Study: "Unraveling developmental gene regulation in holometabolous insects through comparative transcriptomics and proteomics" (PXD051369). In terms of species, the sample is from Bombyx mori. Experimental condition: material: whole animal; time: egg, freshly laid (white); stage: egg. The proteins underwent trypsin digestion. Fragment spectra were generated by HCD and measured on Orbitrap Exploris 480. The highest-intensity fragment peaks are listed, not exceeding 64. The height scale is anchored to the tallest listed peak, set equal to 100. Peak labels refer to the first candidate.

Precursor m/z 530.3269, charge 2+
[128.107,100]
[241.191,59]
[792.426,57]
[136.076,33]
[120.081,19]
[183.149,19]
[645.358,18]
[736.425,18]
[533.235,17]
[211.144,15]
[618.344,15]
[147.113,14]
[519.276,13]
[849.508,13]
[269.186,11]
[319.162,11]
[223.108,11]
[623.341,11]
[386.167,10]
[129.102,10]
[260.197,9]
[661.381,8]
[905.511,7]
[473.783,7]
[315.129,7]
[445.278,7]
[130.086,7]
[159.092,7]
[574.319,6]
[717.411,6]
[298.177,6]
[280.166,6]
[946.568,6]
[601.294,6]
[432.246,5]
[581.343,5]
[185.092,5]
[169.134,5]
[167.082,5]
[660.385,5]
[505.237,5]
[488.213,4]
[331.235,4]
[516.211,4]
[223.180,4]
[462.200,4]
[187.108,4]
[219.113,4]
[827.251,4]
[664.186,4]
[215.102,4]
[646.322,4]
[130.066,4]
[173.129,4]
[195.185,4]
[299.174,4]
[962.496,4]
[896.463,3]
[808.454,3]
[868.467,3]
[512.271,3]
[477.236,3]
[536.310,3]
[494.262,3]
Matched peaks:
- 147.113: y1
- 260.197: y2
- 536.310: y4
- 623.341: y5
- 736.425: y6
- 849.508: y7
- 946.568: y8
- 473.783: y8^2
- 211.144: b2
- 129.102: y1-H2O
- 130.086: y1-NH3
- 183.149: a2
- 477.236: int ISFE
- 120.081: imm. F
Peptide: IPLISFELK, very strong, 99%
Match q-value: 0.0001
Neutral mass: 1058.639 Da
Stretches of unproven order: F6-E7
Further peaks fit a co-eluting peptide: VDPSLIGGMVVSIGDK, charge 3, m/z 529.62; its peaks: b2 215.102, y3 319.162, y4 432.246, b5 512.271, y5 519.276, y6 618.344, y7 717.411, y10 962.496